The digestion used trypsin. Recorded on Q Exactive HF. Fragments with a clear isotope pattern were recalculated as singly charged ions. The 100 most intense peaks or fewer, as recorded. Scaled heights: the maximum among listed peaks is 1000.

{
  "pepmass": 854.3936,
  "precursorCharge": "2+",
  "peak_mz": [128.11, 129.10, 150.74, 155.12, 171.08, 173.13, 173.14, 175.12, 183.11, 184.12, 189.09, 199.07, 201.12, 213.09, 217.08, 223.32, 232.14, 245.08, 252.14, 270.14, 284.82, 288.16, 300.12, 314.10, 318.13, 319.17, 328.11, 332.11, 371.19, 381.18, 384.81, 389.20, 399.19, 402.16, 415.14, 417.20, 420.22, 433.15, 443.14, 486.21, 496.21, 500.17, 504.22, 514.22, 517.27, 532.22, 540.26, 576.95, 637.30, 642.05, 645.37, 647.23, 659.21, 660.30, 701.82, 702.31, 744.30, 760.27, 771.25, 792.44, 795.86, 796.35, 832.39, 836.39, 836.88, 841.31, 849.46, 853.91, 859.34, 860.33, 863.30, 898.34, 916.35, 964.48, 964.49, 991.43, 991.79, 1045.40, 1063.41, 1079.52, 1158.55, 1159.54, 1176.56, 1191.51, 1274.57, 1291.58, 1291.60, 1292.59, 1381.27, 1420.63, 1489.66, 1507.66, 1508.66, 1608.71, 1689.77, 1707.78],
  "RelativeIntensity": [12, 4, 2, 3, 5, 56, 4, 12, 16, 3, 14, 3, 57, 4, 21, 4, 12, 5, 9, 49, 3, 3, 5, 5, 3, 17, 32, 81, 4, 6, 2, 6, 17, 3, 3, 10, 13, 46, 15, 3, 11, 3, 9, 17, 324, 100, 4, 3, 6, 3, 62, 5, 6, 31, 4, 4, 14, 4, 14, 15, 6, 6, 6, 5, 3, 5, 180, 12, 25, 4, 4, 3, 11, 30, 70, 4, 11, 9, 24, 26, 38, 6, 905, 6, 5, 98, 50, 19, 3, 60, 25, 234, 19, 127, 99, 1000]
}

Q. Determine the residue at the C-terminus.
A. R, arginine.

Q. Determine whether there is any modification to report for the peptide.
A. No, none.

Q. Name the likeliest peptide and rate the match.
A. VTSEDPDDGFKPTSGR, high

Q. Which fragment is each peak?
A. 171.08 is TS-H2O internal | 173.13 is a(2) | 175.12 is y(1) | 183.11 is b(2)-H2O | 184.12 is b(2)-H2O M+1 | 189.09 is TS internal | 199.07 is SE-H2O internal | 201.12 is b(2) | 213.09 is DP internal | 217.08 is SE internal | 232.14 is y(2) | 245.08 is ED internal | 270.14 is b(3)-H2O | 288.16 is b(3) | 300.12 is TSE-H2O internal | 314.10 is SED-H2O internal | 318.13 is TSE internal | 319.17 is y(3) | 328.11 is DPD internal | 332.11 is SED internal | 389.20 is a(4) | 399.19 is b(4)-H2O | 417.20 is b(4) | 420.22 is y(4) | 433.15 is TSED internal | 443.14 is DPDD internal | 514.22 is b(5)-H2O | 517.27 is y(5) | 532.22 is b(5) | 540.26 is y(10)++ | 637.30 is y(12)-H2O++ | 645.37 is y(6) | 660.30 is PDDGFK internal | 701.82 is y(13)-H2O++ | 702.31 is y(13)-NH3++ | 744.30 is b(7) | 792.44 is y(7) | 795.86 is y(15)-H2O++ | 796.35 is y(15)-NH3++ | 841.31 is b(8)-H2O | 849.46 is y(8) | 859.34 is b(8) | 898.34 is b(9)-H2O | 916.35 is b(9) | 964.48 is y(9) | 1045.40 is b(10)-H2O | 1063.41 is b(10) | 1079.52 is y(10) | 1158.55 is y(11)-H2O | 1159.54 is y(11)-NH3 | 1176.56 is y(11) | 1191.51 is b(11) | 1274.57 is y(12)-NH3 | 1291.60 is y(12) | 1420.63 is y(13) | 1489.66 is y(14)-H2O | 1507.66 is y(14) | 1508.66 is y(14) M+1 | 1608.71 is y(15) | 1707.78 is precursor

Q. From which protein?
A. Acetyl-CoA carboxylase 1 (ACC1, Q38970), residues 435 to 450 (shared; other genes: 3).

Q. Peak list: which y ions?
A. y1, y2, y3, y4, y5, y6, y7, y8, y9, y10, y11, y12, y13, y14 and y15.